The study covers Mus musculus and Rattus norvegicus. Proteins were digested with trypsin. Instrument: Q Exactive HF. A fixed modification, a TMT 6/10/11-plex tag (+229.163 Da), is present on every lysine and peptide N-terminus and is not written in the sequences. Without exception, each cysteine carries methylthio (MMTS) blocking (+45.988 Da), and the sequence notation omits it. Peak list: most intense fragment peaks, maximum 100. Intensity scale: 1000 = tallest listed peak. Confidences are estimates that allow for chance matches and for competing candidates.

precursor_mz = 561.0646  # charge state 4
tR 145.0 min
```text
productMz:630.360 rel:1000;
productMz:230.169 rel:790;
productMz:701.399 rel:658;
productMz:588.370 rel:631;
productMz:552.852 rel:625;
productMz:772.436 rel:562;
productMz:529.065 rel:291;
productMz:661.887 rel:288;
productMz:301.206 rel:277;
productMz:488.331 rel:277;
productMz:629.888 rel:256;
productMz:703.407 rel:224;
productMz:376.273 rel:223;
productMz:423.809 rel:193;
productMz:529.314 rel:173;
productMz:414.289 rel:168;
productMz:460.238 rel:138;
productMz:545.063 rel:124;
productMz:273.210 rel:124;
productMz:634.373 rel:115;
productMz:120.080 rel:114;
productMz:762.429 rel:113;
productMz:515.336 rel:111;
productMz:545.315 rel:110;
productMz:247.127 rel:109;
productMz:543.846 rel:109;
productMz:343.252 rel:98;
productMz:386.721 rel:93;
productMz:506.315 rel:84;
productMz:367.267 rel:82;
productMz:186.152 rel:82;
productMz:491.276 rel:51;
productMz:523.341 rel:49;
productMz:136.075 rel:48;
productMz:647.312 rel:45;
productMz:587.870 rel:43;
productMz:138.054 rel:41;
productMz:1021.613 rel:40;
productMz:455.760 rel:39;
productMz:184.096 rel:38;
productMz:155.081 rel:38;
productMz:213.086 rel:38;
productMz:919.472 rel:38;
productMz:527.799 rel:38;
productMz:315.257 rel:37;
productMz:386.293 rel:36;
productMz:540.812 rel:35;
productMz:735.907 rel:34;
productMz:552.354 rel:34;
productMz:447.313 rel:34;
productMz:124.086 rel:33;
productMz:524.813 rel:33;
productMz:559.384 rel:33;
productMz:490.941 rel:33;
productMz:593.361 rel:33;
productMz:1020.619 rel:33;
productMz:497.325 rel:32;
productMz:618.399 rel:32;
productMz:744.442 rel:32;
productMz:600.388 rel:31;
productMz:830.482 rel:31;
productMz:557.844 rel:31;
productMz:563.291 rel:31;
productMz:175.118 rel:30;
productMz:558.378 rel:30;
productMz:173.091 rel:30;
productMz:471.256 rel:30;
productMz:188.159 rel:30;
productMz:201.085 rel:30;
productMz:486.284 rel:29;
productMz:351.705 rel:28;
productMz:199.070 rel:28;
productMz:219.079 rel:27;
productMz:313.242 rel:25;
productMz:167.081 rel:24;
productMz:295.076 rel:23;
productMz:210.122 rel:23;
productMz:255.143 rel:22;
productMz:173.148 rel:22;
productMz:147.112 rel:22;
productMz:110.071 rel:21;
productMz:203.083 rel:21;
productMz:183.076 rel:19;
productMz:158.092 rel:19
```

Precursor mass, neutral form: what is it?
2240.229 Da, found by subtracting 1.00728 from the m/z and multiplying the difference by 4.

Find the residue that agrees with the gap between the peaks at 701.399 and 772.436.
For a gap of 71.037, the match is alanine (A), with residue mass 71.037.

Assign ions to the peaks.
AE-CO internal at 173.09 | AE-H2O internal at 183.08 | AE internal at 201.09 | AM(+15.99) internal at 219.08 | cleaved tag at 230.17 | a1 at 273.21 | M(+15.99)M(+15.99) internal at 295.08 | b1 at 301.21 | y2++ at 367.27 | y1 at 376.27 | a2 at 386.29 | b2 at 414.29 | y3++ at 423.81 | y4++ at 488.33 | b3-H2O at 497.33 | b3 at 515.34 | y5-H2O++ at 543.85 | precursor-CH4SO++++ at 545.06 | precursor-CH4SO++++ 13C at 545.32 | y5++ at 552.85 | y6++ at 588.37 | ELK internal at 600.39 | y7-CH4SO++ at 629.89 | b4 at 630.36 | y7++ at 661.89 | b5 at 701.40 | a6 at 744.44 | b6 at 772.44 | b7 at 919.47

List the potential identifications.
AITDAAM(+15.99)M(+15.99)AEELKK (prob. 99%)

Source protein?
Myosin-2 (Myh2, G3UW82, Mus musculus), residues 1765 to 1778; number of other genes with the same peptide: 26.

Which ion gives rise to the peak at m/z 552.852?
The peak at m/z 552.852 comes from y5++, that is, the last 5 residues (EELKK), charge 2+.

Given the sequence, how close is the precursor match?
We calculate m/z 561.0664, so the error is -3.2 ppm.